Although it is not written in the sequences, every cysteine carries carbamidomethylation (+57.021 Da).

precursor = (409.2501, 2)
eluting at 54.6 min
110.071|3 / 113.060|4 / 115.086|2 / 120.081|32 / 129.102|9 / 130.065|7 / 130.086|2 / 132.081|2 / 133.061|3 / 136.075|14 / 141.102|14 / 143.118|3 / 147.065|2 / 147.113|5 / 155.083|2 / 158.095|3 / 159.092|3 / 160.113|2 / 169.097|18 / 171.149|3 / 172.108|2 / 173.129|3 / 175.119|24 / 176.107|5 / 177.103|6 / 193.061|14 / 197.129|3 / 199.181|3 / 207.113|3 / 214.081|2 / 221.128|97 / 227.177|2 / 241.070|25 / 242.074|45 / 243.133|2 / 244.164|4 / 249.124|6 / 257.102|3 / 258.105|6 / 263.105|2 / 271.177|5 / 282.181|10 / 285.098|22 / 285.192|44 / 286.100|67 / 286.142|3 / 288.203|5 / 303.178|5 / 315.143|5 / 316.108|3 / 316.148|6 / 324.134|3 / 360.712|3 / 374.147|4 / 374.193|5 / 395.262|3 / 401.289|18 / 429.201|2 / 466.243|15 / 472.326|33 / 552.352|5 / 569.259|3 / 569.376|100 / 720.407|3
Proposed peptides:
- TFPAILR (98%)
Molecular formula: C39H64N10O9 | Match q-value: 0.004 | Protein match: N-acetylglucosamine-6-sulfatase (GNS, P15586) | Neutral mass: 816.486 Da | Cleavage: one end was not made by the enzyme | Order not fixed by the main ion series: T1-F2
Explained peaks:
y1 175.119
y2 288.203
y3 401.289
y4 472.326
y5 569.376
y5++ 285.192
b2 249.124
y1-NH3 158.095
y2-NH3 271.177
y5-NH3 552.352
a2 221.128
internal PA-CO 141.102
internal PA 169.097
internal IL-CO 199.181
internal IL 227.177
internal PAI 282.181
imm(F) 120.081

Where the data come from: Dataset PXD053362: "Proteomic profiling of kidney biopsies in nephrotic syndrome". Sample source (organism): Homo sapiens. Conditions of this sample: material: laser-microdissected kidney biopsy tissue (FFPE); clinical group: idiopathic nephrotic syndrome. Protease for the digest: trypsin. Acquired on Orbitrap Exploris 480 with HCD.